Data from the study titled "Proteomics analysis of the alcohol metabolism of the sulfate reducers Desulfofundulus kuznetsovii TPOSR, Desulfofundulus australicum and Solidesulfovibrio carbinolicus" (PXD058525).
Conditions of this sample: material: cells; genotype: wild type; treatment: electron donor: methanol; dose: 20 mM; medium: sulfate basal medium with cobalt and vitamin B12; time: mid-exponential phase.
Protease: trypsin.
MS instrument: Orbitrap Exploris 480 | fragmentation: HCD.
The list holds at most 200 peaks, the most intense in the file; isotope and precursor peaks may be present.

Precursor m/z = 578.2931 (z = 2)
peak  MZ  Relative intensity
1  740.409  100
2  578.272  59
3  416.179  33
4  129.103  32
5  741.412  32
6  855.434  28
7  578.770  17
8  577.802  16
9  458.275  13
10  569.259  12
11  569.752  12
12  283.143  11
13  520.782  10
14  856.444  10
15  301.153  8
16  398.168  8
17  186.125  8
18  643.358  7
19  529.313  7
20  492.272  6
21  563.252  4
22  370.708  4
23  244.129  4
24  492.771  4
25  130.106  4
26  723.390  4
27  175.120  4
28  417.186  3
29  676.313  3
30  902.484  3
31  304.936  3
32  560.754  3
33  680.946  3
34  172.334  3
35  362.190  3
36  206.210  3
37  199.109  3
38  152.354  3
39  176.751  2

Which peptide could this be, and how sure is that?
DGKDPNAPVSR
Confidence: 99%

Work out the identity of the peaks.
740.409 [y7], 416.179 [b4], 741.412 [y7 13C], 855.434 [y8], 458.275 [y4], 283.143 [b3-H2O], 520.782 [y10^2], 856.444 [y8 13C], 301.153 [b3], 398.168 [b4-H2O], 186.125 [internal GK], 643.358 [y6], 529.313 [y5], 492.272 [y9^2], 370.708 [y7^2], 244.129 [internal KD], 492.771 [y9^2 13C], 723.390 [y7-NH3], 175.120 [y1], 417.186 [b4 13C]

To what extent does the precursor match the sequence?
Calc. m/z 578.2913, error +3.2 ppm.

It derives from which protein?
Pilus assembly protein PilM (C3Y92_17070, A0A4P6HS51, Solidesulfovibrio carbinolicus), residues 611 to 621.

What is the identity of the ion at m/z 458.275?
At m/z 458.275: y4, corresponding to the last 4 residues (PVSR), charge 1+.